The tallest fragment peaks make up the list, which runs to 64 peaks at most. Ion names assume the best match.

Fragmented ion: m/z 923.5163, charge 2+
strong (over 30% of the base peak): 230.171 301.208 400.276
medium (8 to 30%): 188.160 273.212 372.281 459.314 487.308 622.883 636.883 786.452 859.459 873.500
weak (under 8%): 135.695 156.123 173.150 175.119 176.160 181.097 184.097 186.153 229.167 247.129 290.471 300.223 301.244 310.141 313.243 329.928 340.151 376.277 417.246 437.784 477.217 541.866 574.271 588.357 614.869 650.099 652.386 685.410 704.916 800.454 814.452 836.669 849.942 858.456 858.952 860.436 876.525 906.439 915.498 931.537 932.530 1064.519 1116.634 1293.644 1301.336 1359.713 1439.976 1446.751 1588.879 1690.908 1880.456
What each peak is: intact tag 230.171, a1 273.212, b1 301.208, a2 372.281, y1 376.277, b2 400.276, a3 459.314, b3 487.308, y3-H2O 588.357, b5 685.410, a6 786.452, b6 814.452, b7 915.498, y5 931.537, y9 1359.713, y10 1446.751
Sequence: (tmt)-AVSPTETK(succ)PTEK(tmt) [0.90]
Modified residues: a TMT 6/10/11-plex tag on the N-terminus, succinylation on K8 and a TMT 6/10/11-plex tag on K12
Chemical formula: C75[13C]8H138N16[15N]2O28
Monoisotopic mass: 1845.0137 Da
Intensity explained: 62%
Bonds covered: 7 of 11
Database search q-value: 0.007
Source protein: Titin (Ttn, A2ASS6)
Taxon: Mus musculus
Residues whose order the peaks leave open: P4-T5, K8-E11

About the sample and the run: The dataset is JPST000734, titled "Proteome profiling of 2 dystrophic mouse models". The sample is from Mus musculus. Peptides were produced with trypsin as the protease. The mass spectrometer used was Q Exactive, with HCD as the fragmentation method.